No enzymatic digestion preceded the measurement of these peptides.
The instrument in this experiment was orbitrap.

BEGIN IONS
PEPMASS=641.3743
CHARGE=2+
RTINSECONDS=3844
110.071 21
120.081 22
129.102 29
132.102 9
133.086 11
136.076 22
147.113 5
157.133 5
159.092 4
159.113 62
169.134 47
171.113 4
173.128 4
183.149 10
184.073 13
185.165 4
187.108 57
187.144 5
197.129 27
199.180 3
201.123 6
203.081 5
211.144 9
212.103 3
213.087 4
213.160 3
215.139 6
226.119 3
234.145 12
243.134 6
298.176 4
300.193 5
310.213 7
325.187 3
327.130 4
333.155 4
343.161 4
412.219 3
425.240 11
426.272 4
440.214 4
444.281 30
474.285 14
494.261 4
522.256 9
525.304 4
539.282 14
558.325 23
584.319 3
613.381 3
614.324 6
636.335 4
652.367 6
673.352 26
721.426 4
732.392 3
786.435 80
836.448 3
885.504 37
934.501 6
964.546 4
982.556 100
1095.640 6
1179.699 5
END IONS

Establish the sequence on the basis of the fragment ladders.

Neutral mass 1280.734 Da (precursor m/z 641.3743, 2+).

y series read C-terminus first; origin at water plus a proton (19.018):
y1 147.113: +128.095 = K
y2 234.145: +87.032 = S
y4 444.281: +210.136 = a gap, perhaps L/I + P
y5 558.325: +114.044 = N
y6 673.352: +115.027 = D
y7 786.435: +113.083 = L/I
y8 885.504: +99.069 = V
y9 982.556: +97.052 = P
y10 1095.640: +113.084 = L/I
Remainder from the last y ion to MH+: 186.10 = a gap, perhaps S + V

Reading the b ions from the N-terminus, with a proton (1.007) as the start:
b2 187.108: +186.101 = a gap, perhaps S + V
b3 300.193: +113.085 = L/I

Putting the steps together: <186.101>LPVLDN<210.136>SK. This is not a full sequence. Leu and Ile weigh the same, so both are written L.

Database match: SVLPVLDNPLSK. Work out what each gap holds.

186.101: SV, 186.100 by calculation
210.136: PL, 210.137 by calculation
Whole peptide: calculated 1280.734 Da, measured 1280.734.

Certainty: very strong, 99%
Explained peaks:
  129.102 y_1-H2O
  147.113 y_1
  159.113 a_2
  169.134 int(PV-CO)
  173.128 int(LS-CO)
  183.149 int(LP-CO)
  185.165 int(VL-CO)
  187.108 b_2
  197.129 int(PV)
  201.123 int(LS)
  211.144 int(LP)
  212.103 int(NP)
  213.160 int(VL)
  234.145 y_2
  298.176 int(PLS)
  300.193 b_3
  310.213 int(VLP)
  325.187 int(NPL)
  327.130 int(DNP)
  343.161 int(LDN)
  412.219 int(NPLS)
  425.240 int(PVLD)
  426.272 y_4-H2O
  440.214 int(LDNP)
  444.281 y_4
  539.282 int(PVLDN)
  558.325 y_5
  636.335 int(PVLDNP)
  673.352 y_6
  786.435 y_7
  885.504 y_8
  964.546 y_9-H2O
  982.556 y_9
  1095.640 y_10